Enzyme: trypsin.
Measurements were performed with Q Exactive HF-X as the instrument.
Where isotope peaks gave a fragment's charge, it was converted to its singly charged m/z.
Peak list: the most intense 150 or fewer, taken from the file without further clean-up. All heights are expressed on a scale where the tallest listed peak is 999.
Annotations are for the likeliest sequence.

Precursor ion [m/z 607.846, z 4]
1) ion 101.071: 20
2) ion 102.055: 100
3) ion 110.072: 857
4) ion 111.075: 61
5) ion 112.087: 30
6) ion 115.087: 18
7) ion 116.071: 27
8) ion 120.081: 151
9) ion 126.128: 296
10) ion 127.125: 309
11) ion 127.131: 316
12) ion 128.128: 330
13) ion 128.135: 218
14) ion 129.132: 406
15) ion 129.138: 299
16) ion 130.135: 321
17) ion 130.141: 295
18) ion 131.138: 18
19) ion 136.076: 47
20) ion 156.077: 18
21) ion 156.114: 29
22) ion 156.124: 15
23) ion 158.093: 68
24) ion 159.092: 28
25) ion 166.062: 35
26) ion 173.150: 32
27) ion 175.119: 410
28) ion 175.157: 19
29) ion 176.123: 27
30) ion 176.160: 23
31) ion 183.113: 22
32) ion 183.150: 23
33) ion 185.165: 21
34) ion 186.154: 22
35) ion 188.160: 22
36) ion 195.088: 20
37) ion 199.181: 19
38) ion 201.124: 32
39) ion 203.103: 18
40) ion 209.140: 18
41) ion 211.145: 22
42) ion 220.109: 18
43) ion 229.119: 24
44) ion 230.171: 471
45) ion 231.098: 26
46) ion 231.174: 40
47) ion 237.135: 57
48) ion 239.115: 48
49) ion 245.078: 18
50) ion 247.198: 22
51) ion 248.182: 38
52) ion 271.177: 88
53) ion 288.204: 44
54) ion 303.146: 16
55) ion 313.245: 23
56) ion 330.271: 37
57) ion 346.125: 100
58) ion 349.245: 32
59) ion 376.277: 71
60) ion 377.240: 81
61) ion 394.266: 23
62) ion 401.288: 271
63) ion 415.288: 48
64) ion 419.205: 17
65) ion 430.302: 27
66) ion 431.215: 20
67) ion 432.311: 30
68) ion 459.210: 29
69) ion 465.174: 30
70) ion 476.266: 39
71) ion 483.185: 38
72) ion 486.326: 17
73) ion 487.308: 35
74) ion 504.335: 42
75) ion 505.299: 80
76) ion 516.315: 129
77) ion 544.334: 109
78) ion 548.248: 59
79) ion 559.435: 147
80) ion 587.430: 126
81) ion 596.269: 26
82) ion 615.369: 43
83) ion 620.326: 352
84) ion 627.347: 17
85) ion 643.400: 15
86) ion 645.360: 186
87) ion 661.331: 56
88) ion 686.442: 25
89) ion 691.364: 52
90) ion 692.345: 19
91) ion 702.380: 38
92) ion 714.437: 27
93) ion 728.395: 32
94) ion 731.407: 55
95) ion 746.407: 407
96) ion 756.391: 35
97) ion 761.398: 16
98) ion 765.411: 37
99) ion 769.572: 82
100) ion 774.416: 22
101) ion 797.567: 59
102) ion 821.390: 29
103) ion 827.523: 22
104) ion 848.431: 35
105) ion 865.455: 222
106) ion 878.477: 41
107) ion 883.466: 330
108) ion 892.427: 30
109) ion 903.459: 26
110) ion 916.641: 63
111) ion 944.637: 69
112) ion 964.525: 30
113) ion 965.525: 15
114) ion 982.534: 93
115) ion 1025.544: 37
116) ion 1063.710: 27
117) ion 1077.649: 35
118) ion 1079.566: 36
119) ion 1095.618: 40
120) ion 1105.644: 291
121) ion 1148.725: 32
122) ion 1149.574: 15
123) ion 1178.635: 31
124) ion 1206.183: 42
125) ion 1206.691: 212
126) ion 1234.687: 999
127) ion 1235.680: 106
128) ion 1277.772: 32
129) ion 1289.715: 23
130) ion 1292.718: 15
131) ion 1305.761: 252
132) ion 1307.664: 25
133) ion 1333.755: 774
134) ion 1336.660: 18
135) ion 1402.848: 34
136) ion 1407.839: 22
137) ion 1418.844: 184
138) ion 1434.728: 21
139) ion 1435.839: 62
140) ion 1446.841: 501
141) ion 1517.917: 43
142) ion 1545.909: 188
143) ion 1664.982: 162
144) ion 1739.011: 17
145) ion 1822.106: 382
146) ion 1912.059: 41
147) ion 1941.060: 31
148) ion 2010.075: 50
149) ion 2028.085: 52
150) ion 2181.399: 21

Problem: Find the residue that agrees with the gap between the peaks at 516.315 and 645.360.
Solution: Observed difference: 129.045. Matching residue: glutamate (E). Residue mass: 129.043.

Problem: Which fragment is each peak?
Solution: 175.119 -> y1 | 288.204 -> y2 | 401.288 -> y3 | 516.315 -> y4 | 645.360 -> y5 | 746.407 -> y6 | 883.466 -> y7 | 982.534 -> y8 | 1095.618 -> y9 | 377.240 -> b1 | 505.299 -> b2 | 620.326 -> b3 | 691.364 -> b4 | 1105.644 -> b6 | 1234.687 -> b7 | 1333.755 -> b8 | 1446.841 -> b9 | 1545.909 -> b10 | 2028.085 -> b14 | 158.093 -> y1-NH3 | 271.177 -> y2-NH3 | 627.347 -> y5-H2O | 728.395 -> y6-H2O | 865.455 -> y7-H2O | 964.525 -> y8-H2O | 2010.075 -> b14-H2O | 349.245 -> a1 | 1077.649 -> a6 | 1206.691 -> a7 | 1305.761 -> a8 | 1418.844 -> a9 | 1517.917 -> a10 | 201.124 -> internal-EV-CO | 203.103 -> internal-TE-CO | 209.140 -> internal-VH-CO | 229.119 -> internal-EV | 231.098 -> internal-TE | 237.135 -> internal-VH | 239.115 -> internal-HT | 245.078 -> internal-ED | 346.125 -> internal-TED | 415.288 -> internal-GK[TMT6plex] | 459.210 -> internal-TEDI | 483.185 -> internal-HTED | 486.326 -> internal-AGK[TMT6plex] | 487.308 -> internal-K[TMT6plex]E | 544.334 -> internal-GK[TMT6plex]E | 615.369 -> internal-AGK[TMT6plex]E | 643.400 -> internal-GK[TMT6plex]EV | 101.071 -> Q immonium | 102.055 -> E immonium | 110.072 -> H immonium | 112.087 -> R-NH3 immonium | 120.081 -> F immonium | 230.171 -> tag ion | 126.128 -> tag reporter | 127.125 -> tag reporter | 127.131 -> tag reporter | 128.128 -> tag reporter | 128.135 -> tag reporter | 129.132 -> tag reporter | 129.138 -> tag reporter | 130.135 -> tag reporter | 130.141 -> tag reporter | 131.138 -> tag reporter | 111.075 -> H immonium isotope | 176.123 -> y1 isotope | 231.174 -> tag ion isotope | 965.525 -> y8-H2O isotope | 1235.680 -> b7 isotope

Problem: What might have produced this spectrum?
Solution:
1) [TMT6plex]-FQDAGK[TMT6plex]EVIVHTEDIIR (confident, 99%)